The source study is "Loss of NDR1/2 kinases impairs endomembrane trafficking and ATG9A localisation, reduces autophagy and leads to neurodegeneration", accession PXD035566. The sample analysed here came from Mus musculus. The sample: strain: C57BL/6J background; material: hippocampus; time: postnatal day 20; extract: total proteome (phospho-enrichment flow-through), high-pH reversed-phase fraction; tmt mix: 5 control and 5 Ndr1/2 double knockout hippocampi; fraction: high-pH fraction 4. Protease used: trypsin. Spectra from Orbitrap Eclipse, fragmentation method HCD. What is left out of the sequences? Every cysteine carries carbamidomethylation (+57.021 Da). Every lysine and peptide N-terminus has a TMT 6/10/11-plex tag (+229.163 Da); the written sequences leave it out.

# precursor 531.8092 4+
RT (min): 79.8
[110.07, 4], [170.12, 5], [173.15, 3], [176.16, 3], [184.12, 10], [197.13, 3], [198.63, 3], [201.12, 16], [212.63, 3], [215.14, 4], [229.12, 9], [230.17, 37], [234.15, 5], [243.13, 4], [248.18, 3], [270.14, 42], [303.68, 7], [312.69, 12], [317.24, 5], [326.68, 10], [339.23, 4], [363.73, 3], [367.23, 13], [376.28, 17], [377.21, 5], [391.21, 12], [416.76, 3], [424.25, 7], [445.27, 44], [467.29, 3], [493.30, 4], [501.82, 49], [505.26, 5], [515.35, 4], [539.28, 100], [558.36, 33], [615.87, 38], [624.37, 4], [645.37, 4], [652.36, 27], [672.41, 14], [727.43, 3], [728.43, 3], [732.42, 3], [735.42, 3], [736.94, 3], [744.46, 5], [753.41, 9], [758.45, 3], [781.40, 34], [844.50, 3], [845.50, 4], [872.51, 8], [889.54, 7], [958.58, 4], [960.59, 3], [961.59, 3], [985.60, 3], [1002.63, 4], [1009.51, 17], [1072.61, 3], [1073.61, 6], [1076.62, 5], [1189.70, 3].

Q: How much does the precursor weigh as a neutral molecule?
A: M = (m/z − 1.00728) × 4 = 2123.208 Da.

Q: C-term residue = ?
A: That is lysine (K).

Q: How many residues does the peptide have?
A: Its length is 15 residues.

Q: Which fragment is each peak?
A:
- imm(H), 110.07
- b(1)^2+, 184.12
- internal-DL-CO, 201.12
- b(2)^2+, 212.63
- internal-LE-CO, 215.14
- internal-DL, 229.12
- cleaved tag, 230.17
- internal-LE, 243.13
- b(3)^2+, 270.14
- b(4)^2+, 326.68
- a(1), 339.23
- b(1), 367.23
- y(1), 376.28
- b(5)^2+, 391.21
- y(5)^2+, 416.76
- b(2), 424.25
- y(6)^2+, 445.27
- y(7)-NH3^2+, 493.30
- y(7)^2+, 501.82
- b(7)^2+, 505.26
- y(2)-NH3, 515.35
- b(3), 539.28
- y(8)^2+, 558.36
- y(9)^2+, 615.87
- a(4), 624.37
- b(4), 652.36
- y(10)^2+, 672.41
- y(11)^2+, 736.94
- y(4)-NH3, 744.46
- a(5), 753.41
- b(5), 781.40
- y(6)-NH3, 872.51
- y(6), 889.54
- y(7)-NH3, 985.60
- y(7), 1002.63
- b(7), 1009.51

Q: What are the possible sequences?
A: {"HGDLELDILGAQTRK": "near certain, 99%"}